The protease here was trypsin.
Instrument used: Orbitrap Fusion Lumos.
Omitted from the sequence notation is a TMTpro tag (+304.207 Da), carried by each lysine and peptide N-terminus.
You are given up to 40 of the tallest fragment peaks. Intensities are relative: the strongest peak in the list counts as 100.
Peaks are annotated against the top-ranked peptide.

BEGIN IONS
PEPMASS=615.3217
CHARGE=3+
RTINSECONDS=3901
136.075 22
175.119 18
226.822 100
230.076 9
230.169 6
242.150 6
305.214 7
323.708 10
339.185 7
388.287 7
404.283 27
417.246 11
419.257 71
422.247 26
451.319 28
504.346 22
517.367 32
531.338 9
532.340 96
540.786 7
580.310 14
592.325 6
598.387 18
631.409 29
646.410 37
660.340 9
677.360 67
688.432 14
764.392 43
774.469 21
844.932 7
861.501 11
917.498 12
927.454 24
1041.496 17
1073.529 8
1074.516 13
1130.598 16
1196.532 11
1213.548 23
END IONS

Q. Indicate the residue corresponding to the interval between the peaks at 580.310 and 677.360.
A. The gap equals 97.050 and corresponds to proline (P), which has a residue mass of 97.053.

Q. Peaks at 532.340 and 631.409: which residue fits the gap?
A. The interval measures 99.069 and matches valine (V), residue mass 99.068.

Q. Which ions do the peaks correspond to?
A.
- y1 +R, 175.119
- y3 +LE, 417.246
- y4 +Y, 580.310
- y5 +P, 677.360
- y5++, 339.185
- y6 +S, 764.392
- y7 +Y, 927.454
- y8 +N, 1041.496
- y10 +GN[Deamidated], 1213.548
- b1 +N, 419.257
- b2 +L, 532.340
- b3 +V, 631.409
- b4 +G, 688.432
- b6 +N[Deamidated]N, 917.498
- y5-NH3, 660.340
- a2, 504.346
- int N[Deamidated]N, 230.076
- imm. Y, 136.075
- cleaved tag, 305.214

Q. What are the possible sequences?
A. NLVGN[Deamidated]NYSPYLER
Est. probability: 85%
Other contenders: NLVGNN[Deamidated]YSPYLER, probability 15%
Localization is not certain.

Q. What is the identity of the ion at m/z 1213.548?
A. Peak at m/z 1213.548, assigned y10: the last 10 residues (GNNYSPYLER), charge 1+.